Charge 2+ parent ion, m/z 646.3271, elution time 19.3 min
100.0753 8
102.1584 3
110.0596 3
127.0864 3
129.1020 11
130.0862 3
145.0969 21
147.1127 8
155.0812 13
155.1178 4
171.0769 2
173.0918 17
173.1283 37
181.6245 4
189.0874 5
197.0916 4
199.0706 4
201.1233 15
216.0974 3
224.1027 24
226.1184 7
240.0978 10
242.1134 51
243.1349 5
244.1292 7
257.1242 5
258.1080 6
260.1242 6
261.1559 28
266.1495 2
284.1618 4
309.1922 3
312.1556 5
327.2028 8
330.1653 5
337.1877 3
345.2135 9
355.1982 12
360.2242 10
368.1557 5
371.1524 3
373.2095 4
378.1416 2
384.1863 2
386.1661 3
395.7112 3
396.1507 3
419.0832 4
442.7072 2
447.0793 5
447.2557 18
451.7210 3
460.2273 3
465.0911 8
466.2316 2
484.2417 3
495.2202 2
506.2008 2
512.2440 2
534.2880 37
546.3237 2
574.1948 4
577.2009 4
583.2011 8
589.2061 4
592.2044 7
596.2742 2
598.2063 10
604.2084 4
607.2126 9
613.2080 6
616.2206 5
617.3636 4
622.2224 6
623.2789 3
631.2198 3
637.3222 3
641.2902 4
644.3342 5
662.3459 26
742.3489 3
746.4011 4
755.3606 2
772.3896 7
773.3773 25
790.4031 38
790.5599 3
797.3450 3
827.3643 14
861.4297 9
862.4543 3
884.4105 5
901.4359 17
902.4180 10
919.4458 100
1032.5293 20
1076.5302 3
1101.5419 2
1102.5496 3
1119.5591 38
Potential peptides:
* ATSIEQQSSVNK (confidence 99%)
PTMs: none; Calculated monoisotopic mass: 1290.6416 Da; Protein: Protein YCF54, chloroplastic (YCF54, Q9LVM3); Position in protein: 59-70; Species: Arabidopsis thaliana; Order not shown by the fragments: A1-T2
Marked peaks: {"147.1127": "y1", "261.1559": "y2", "360.2242": "y3", "447.2557": "y4", "534.2880": "y5", "662.3459": "y6", "790.4031": "y7", "919.4458": "y8", "460.2273": "y8++", "1032.5293": "y9", "1119.5591": "y10", "173.0918": "b2", "260.1242": "b3", "373.2095": "b4", "129.1020": "y1-H2O", "130.0862": "y1-NH3", "244.1292": "y2-NH3", "644.3342": "y6-H2O", "772.3896": "y7-H2O", "773.3773": "y7-NH3", "901.4359": "y8-H2O", "902.4180": "y8-NH3", "155.0812": "b2-H2O", "242.1134": "b3-H2O", "355.1982": "b4-H2O", "484.2417": "b5-H2O", "145.0969": "a2", "345.2135": "a4", "637.3222": "precursor-H2O++", "171.0769": "internal TS-H2O", "173.1283": "internal SI-CO", "189.0874": "internal TS", "201.1233": "internal SI", "216.0974": "internal QS", "240.0978": "internal EQ-H2O", "243.1349": "internal IE", "257.1242": "internal QQ", "258.1080": "internal EQ", "312.1556": "internal SIE-H2O", "330.1653": "internal SIE", "368.1557": "internal EQQ-H2O", "386.1661": "internal EQQ"}

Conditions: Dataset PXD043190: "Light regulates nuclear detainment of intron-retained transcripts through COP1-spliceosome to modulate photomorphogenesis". Source species: Arabidopsis thaliana. Sample conditions: genotype: DCS1 overexpression (YFP tag); treatment: immunoprecipitation bait DCS1 (YFP tag). Proteins were subjected to digestion with trypsin. Spectra were recorded on Orbitrap Fusion using HCD fragmentation.